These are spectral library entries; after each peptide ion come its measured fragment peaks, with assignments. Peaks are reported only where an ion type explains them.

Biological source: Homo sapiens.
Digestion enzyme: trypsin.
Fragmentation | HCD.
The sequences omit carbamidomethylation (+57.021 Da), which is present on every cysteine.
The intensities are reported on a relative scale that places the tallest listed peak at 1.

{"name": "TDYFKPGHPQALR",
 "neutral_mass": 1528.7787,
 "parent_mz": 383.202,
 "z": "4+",
 "msms": {"110.071": [0.618, "Imm-H"],"120.081": [0.795, "Imm-F"],"136.075": [1.000, "Imm-Y"],"175.119": [0.214, "y1"],"217.081": [0.136, "b2"],"251.102": [0.427, "internal DY-CO"],"279.098": [0.104, "internal DY"],"284.168": [0.104, "y5-NH3++"],"292.140": [0.162, "internal PGH"],"292.679": [0.521, "y5++"],"359.240": [0.198, "y3"],"361.207": [0.147, "y6++"],"438.245": [0.569, "y8++"],"487.299": [0.224, "y4"],"502.292": [0.182, "y9++"],"584.351": [0.701, "y5"],"586.284": [0.126, "b10++"],"875.483": [0.190, "y8"]}}
Confidence in the match: very strong

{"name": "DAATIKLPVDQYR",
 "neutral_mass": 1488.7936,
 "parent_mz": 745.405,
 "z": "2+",
 "msms": {"159.076": [0.086, "a2"],"173.092": [0.050, "internal AT"],"175.119": [0.164, "y1"],"187.071": [0.208, "b2"],"242.186": [0.099, "internal IK"],"258.108": [0.213, "b3"],"341.145": [0.413, "b4-H2O"],"359.156": [0.276, "b4"],"444.245": [0.039, "a5"],"454.229": [0.177, "b5-H2O"],"466.240": [0.247, "y3"],"472.239": [0.060, "b5"],"695.407": [0.048, "b7-H2O"],"713.420": [0.113, "b7"],"760.361": [0.050, "y6-NH3"],"777.388": [1.000, "y6"],"890.473": [0.560, "y7"],"1018.566": [0.576, "y8"],"1131.649": [0.162, "y9"],"1232.699": [0.074, "y10"]}}
Confidence in the match: very strong